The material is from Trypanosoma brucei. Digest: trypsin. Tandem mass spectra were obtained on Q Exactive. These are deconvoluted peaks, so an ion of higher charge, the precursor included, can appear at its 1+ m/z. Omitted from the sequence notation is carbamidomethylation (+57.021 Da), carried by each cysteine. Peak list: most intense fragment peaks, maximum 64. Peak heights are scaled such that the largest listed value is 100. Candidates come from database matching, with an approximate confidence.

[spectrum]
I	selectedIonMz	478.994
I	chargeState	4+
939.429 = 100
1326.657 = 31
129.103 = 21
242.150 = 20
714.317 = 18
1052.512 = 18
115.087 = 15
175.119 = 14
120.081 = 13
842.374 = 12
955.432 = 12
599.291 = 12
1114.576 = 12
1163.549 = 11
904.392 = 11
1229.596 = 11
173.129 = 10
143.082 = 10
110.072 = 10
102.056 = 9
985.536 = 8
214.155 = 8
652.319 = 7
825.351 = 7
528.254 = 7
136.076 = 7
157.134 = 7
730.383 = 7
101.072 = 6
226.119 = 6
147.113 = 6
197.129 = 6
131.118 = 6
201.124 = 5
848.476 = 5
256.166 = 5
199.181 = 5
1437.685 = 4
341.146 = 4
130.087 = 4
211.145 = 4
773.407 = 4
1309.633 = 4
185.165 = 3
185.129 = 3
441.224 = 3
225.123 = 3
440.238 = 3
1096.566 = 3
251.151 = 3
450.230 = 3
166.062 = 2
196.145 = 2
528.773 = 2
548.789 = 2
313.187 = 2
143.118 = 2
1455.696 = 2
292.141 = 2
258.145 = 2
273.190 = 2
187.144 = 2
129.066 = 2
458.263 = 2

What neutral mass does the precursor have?
Applying (m/z − 1.00728) × 4 yields 1911.947 Da.

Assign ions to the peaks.
y1 +R (175.119); y6 (848.476); y7 +H (985.536); y8 +E (1114.576); y9 +D (1229.596); y10 +P (1326.657); y11 +E (1455.696); b2 +KE (258.145); b4 +SL (458.263); y8-H2O (1096.566); y8-H2O(2+) (548.789); y10-NH3 (1309.633); y11-H2O (1437.685); imm Q (101.072); imm E (102.056); imm H (110.072); imm F (120.081)

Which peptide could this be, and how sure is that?
KESLEPDEHFREQLR
Probability: 99%
Runners-up: none

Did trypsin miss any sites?
2 (after K1 and R11).

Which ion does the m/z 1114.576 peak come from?
The identity of the m/z 1114.576 peak is y8: the last 8 residues (EHFREQLR), charge 1+.